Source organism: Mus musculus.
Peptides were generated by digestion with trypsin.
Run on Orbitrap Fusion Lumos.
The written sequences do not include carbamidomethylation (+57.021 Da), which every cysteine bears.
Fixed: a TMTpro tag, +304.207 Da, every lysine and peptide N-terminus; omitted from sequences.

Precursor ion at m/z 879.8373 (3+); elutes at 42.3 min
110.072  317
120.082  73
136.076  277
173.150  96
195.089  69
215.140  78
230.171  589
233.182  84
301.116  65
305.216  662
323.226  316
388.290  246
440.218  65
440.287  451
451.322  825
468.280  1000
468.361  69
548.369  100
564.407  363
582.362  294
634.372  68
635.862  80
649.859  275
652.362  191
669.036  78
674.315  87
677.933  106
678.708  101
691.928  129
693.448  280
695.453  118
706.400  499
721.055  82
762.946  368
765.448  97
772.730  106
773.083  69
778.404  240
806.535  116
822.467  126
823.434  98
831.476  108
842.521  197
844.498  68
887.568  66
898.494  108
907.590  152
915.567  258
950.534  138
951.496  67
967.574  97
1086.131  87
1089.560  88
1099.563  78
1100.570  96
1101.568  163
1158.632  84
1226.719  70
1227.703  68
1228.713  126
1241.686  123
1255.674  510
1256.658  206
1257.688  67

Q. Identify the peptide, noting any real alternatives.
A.
1. YPSLGQKPGGSDFLMK (confidence 99%)

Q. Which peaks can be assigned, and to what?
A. 120.082 [imm(F)] | 136.076 [imm(Y)] | 305.216 [whole tag] | 440.287 [a1] | 451.322 [y1] | 468.280 [b1] | 582.362 [y2] | 652.362 [b3] | 691.928 [b7++] | 695.453 [y3] | 765.448 [b4] | 822.467 [b5] | 842.521 [y4] | 844.498 [y10++] | 898.494 [b12++] | 915.567 [internal PSLGQK] | 950.534 [b6] | 1158.632 [y8] | 1255.674 [y9]

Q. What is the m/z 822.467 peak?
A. m/z 822.467 = b5; the first 5 residues (YPSLG), charge 1+.

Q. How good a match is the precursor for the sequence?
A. We calculate m/z 879.8345, so the error is +3.1 ppm.